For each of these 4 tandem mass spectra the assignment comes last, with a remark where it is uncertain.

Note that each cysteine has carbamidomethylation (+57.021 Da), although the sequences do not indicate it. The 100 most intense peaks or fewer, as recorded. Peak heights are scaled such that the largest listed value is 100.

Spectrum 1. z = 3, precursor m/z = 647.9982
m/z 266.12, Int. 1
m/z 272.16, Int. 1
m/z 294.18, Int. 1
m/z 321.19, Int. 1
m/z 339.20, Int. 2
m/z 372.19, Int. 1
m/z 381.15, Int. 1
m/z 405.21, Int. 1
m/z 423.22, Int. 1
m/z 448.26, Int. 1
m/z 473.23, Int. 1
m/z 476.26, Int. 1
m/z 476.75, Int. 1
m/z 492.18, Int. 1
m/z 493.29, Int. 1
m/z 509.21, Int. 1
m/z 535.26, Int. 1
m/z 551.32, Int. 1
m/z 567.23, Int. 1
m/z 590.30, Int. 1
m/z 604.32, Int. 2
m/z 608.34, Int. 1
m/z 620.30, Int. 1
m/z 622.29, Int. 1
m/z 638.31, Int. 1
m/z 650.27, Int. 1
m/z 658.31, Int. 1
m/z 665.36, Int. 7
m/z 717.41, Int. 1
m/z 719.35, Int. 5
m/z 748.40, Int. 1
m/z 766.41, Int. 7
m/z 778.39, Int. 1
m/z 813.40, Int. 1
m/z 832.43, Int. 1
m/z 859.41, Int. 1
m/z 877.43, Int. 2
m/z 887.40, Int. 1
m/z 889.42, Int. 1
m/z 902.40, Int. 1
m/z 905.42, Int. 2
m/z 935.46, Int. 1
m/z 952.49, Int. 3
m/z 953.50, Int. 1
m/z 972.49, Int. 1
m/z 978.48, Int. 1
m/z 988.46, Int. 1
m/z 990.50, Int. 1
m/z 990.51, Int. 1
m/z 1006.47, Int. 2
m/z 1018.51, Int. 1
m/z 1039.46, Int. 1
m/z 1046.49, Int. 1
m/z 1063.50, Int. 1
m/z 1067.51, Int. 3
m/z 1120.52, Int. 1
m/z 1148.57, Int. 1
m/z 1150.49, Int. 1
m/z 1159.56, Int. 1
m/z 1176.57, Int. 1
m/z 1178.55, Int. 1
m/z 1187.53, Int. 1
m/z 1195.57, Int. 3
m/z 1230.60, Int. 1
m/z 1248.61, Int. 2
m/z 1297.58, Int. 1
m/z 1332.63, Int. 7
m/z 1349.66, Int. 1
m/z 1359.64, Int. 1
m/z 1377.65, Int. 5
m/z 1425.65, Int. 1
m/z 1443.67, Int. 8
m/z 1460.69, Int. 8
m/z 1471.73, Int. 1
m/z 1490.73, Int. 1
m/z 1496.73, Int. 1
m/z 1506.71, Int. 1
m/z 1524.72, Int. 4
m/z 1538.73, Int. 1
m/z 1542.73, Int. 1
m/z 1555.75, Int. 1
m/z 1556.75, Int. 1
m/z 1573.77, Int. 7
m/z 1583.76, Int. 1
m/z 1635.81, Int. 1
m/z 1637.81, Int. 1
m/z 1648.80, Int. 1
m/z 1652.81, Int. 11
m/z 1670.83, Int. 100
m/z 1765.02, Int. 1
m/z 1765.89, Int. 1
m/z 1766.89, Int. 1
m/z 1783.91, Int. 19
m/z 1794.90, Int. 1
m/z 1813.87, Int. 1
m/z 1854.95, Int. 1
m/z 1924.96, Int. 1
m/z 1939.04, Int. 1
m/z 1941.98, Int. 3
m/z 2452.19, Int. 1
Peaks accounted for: nothing assigned
ID: not identified
Precursor neutral mass: 1940.973 Da

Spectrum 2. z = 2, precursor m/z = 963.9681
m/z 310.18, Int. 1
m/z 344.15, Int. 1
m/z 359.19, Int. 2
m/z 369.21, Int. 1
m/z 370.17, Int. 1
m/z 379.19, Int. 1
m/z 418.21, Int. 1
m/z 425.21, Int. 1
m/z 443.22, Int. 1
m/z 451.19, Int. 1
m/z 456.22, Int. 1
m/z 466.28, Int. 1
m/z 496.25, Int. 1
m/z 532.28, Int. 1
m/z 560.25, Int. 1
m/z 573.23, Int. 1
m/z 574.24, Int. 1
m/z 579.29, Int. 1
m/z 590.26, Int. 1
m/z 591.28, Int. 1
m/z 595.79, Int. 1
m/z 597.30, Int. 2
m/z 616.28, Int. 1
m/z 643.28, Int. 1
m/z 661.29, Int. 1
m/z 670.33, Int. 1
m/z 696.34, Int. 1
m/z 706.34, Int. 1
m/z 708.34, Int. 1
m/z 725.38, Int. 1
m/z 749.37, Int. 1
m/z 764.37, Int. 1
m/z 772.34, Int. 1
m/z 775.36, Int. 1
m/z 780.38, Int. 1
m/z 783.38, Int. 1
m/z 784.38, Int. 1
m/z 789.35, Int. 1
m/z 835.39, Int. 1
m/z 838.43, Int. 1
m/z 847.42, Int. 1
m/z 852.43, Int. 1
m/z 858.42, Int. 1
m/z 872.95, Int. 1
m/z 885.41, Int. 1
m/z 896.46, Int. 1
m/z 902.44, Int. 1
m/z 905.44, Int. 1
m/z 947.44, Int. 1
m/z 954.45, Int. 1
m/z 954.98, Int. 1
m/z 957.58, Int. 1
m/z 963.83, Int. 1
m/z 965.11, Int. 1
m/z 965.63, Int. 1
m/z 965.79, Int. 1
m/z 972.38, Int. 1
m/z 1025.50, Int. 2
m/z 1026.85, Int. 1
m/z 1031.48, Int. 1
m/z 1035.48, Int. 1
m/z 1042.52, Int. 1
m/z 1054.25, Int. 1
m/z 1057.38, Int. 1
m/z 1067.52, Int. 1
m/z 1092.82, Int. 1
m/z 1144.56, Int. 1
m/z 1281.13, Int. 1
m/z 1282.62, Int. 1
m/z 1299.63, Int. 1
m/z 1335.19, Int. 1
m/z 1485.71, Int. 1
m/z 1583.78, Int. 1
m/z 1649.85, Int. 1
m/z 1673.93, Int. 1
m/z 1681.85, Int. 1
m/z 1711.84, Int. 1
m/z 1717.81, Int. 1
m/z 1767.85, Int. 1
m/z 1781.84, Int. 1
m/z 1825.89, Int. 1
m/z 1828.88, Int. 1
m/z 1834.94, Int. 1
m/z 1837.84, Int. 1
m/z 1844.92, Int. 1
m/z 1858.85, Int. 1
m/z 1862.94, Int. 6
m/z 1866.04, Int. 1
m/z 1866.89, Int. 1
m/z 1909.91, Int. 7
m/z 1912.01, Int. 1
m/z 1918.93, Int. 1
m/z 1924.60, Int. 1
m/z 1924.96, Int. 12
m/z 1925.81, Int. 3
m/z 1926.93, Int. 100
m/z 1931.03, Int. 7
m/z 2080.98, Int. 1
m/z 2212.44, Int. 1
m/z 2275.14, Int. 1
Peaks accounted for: b3+ at 344.15, y3+ at 359.19, b4+ at 443.22, y4+ at 496.25, b5-NH3+ at 573.23, y5-H2O+ at 579.29, b5+ at 590.26, y5+ at 597.30, b6-H2O+ at 643.28, b6+ at 661.29, y6+ at 783.38, b7+ at 789.35, y14-H2O++ at 847.42, b8-NH3+ at 885.41, y7+ at 896.46, b8+ at 902.44, y8+ at 1025.50, b9+ at 1031.48, b10+ at 1144.56, y13+ at 1583.78, y14+ at 1711.84, y15+ at 1825.89, precursor+ at 1926.93
ID: TNQVM(ox)AQIELWTHPDK 90%
Modified residues: oxidation on M5 | Matched intensity: 67% | Precursor neutral mass: 1925.922 Da | Cleavage: one end was not made by the enzyme

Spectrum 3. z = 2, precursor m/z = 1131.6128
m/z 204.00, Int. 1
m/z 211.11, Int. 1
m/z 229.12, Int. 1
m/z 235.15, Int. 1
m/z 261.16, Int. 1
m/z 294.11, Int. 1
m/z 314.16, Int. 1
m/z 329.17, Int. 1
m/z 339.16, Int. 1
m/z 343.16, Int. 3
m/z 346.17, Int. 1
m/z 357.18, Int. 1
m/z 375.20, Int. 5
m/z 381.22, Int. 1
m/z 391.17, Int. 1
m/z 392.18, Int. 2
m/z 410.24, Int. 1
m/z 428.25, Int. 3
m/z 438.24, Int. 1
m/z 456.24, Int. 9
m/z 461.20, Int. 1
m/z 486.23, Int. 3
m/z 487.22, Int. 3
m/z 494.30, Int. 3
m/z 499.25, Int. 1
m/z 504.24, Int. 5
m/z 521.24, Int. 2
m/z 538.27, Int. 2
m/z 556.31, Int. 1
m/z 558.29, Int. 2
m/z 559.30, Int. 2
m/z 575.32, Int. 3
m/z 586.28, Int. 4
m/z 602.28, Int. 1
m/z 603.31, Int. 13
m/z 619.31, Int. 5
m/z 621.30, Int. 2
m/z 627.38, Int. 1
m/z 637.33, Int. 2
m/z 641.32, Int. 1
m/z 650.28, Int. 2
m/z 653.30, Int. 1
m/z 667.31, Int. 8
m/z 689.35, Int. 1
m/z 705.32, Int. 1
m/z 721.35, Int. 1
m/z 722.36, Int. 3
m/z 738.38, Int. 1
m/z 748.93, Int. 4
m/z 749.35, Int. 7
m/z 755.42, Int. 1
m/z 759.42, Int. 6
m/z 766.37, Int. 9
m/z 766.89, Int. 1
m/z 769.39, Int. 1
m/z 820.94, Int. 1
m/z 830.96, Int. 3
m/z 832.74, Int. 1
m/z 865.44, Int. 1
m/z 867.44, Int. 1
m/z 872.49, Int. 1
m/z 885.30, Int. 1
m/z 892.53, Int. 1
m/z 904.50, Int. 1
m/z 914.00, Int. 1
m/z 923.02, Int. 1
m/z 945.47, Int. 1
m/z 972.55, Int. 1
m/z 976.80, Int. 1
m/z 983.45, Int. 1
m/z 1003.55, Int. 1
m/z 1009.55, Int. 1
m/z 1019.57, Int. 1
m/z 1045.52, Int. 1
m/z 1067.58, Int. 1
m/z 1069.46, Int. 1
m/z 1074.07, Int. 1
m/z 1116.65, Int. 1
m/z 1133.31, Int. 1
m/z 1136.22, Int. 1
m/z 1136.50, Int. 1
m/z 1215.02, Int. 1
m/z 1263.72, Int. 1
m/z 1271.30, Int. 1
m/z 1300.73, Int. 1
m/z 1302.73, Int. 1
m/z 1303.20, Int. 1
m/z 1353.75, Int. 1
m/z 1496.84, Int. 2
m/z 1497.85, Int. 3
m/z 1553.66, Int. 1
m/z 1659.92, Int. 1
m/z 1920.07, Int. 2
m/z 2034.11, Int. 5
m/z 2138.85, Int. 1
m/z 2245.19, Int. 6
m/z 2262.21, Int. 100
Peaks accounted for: b2-H2O+ at 211.11, b2+ at 229.12, b3+ at 343.16, ENL internal at 357.18, NLF internal at 375.20, y3+ at 381.22, a4+ at 428.25, b4-H2O+ at 438.24, b4+ at 456.24, y4+ at 494.30, ENLF internal at 504.24, NLFY internal at 538.27, a5+ at 575.32, b5-NH3+ at 586.28, b5+ at 603.31, a6+ at 738.38, y13++ at 748.93, b6-NH3+ at 749.35, y6+ at 759.42, b6+ at 766.37, b14++ at 820.94, y7+ at 872.49, b8-NH3+ at 945.47, b9-H2O+ at 1045.52, y11+ at 1300.73, y13+ at 1496.84, y14+ at 1659.92, y16+ at 1920.07, y17+ at 2034.11, precursor+ at 2262.21
ID: VENLFYPVTLDVLHQIFSK 99%
Modified residues: none | Matched intensity: 70% | Precursor neutral mass: 2261.211 Da | Cleavage: one end was not made by the enzyme

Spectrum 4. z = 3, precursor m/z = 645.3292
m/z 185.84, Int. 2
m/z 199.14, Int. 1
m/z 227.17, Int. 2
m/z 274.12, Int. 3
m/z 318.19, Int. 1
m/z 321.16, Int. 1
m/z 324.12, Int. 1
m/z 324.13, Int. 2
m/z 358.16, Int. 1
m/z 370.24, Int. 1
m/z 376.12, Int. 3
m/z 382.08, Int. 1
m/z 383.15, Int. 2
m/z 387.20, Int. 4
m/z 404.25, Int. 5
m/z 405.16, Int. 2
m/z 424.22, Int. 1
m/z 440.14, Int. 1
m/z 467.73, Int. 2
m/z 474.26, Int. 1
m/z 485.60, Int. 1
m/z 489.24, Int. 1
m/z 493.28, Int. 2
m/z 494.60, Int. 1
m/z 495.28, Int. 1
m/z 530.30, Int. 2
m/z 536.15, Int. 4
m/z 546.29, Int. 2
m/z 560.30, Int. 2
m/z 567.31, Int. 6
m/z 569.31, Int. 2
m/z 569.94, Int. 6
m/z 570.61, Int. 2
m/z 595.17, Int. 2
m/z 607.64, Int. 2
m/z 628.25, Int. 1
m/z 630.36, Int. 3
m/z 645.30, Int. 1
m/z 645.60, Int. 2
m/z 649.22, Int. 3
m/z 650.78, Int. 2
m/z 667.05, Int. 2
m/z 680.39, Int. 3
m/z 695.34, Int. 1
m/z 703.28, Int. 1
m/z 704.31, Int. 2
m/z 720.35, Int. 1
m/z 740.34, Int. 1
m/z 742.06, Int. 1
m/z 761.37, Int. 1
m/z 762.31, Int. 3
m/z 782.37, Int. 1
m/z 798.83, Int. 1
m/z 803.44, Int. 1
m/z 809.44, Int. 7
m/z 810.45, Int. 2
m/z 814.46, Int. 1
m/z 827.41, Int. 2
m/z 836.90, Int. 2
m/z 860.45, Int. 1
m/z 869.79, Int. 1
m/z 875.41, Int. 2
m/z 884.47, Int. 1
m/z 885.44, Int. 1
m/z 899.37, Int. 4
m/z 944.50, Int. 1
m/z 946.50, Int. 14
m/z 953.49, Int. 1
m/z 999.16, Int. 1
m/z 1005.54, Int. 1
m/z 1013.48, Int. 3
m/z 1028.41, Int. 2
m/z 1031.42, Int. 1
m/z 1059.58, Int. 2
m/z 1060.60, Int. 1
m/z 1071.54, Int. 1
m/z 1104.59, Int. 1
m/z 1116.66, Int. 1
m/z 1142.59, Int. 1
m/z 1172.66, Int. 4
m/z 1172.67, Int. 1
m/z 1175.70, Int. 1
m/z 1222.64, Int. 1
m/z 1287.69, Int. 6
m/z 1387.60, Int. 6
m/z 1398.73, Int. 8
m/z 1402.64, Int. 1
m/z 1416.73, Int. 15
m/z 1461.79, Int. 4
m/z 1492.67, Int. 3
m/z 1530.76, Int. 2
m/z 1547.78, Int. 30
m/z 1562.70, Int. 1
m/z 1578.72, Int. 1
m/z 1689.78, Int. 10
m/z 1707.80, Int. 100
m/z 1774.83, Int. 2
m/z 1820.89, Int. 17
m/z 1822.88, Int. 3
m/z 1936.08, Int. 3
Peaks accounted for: b2+ at 227.17, EDL internal at 358.16, MED internal at 376.12, b3+ at 387.20, y4+ at 404.25, ICM internal at 405.16, y9++ at 530.30, CMED internal at 536.15, y5+ at 567.31, y14+++ at 569.94, y6+ at 680.39, b6+ at 762.31, y7+ at 809.44, b7+ at 875.41, b15-H2O++ at 885.44, y8+ at 946.50, y9+ at 1059.58, y10+ at 1172.66, y11+ at 1287.69, y12-H2O+ at 1398.73, y12+ at 1416.73, y13-NH3+ at 1530.76, y13+ at 1547.78, y14-H2O+ at 1689.78, y14+ at 1707.80, y15+ at 1820.89
ID: IICMEDLIHEIYTVGK 99%
Modified residues: only the fixed ones | Matched intensity: 67% | Precursor neutral mass: 1932.966 Da | Cleavage: one end was not made by the enzyme

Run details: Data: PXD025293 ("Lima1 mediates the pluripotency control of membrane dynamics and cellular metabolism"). Origin (species): Mus musculus. Proximity-biotinylated lysates (1 mg) digested with LysC/trypsin; biotinylated peptides enriched with anti-biotin antibody beads; C18 Stage tips; nanoElute C18 90 min gradient; timsTOF Pro positive mode PASEF. Protein digestion was performed with trypsin. The mass spectrometer was timsTOF Pro. Where isotope peaks gave a fragment's charge, it was converted to its singly charged m/z.